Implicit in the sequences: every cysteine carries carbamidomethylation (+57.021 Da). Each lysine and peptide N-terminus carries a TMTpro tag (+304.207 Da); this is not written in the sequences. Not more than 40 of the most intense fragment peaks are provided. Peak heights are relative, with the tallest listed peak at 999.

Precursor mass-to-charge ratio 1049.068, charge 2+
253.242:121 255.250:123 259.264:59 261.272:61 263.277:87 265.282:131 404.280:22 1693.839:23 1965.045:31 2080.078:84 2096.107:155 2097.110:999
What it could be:
#1 VPSGQNAETQKTDN | 0.60
Ion assignments:
mz,ion
1693.839,y13
404.280,b1
1965.045,b13
2097.110,precursor

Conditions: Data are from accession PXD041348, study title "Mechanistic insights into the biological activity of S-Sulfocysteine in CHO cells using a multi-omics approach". Organism: Cricetulus griseus. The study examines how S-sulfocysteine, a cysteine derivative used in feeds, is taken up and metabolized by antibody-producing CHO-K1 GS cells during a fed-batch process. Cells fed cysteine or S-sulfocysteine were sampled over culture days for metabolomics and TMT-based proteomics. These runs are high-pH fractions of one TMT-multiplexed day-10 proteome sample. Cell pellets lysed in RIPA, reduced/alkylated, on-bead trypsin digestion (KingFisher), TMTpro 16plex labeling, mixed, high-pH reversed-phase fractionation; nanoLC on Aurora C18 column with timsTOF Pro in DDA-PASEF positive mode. The proteins had been digested by trypsin. What were the spectra measured on? timsTOF Pro.